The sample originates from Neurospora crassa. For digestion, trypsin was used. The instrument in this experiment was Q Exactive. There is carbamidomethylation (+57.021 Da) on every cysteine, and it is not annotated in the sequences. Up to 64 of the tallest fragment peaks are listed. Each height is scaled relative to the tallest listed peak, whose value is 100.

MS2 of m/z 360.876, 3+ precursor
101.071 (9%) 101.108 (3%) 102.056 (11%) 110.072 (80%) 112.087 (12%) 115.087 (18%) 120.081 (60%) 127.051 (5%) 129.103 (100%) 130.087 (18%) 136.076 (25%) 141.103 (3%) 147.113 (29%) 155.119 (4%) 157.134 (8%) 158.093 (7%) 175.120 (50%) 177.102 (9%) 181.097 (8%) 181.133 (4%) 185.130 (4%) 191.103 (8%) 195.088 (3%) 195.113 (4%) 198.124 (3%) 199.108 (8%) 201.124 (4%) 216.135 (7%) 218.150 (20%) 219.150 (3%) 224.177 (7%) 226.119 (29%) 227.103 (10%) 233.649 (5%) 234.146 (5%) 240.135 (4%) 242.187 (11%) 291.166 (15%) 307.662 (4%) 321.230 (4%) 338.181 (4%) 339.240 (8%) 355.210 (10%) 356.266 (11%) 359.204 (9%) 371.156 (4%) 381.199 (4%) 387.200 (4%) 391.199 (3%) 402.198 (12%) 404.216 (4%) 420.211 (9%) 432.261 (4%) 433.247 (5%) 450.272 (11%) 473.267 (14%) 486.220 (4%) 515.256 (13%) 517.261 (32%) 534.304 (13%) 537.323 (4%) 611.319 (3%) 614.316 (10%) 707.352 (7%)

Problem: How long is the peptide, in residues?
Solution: Its length is 10 residues.

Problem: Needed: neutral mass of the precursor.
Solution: Mass (neutral) 1079.606 Da, computed as (m/z − 1.00728) × 3.

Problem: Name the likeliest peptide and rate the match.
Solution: KLPQPPEGSK (0.90)

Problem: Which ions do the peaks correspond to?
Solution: y1-18 at 129.103, y5 at 517.261, y1 at 147.113, y1-17 at 130.087, y3 at 291.166, y4-18 at 402.198, b2 at 242.187, imm(E) at 102.056, b4-17 at 450.272, y6 at 614.316, y4 at 420.211, imm(Q) at 101.071, b3 at 339.240, b2-18 at 224.177, y2-18 at 216.135, y2 at 234.146, y6^2+ at 307.662, int(PEGS) at 371.156, b3-18 at 321.230, a1 at 101.108

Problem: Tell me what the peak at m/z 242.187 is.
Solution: What appears at m/z 242.187 is b2, namely the first 2 residues (KL), charge 1+.

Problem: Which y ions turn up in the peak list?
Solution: y1, y2, y3, y4, y5 and y6.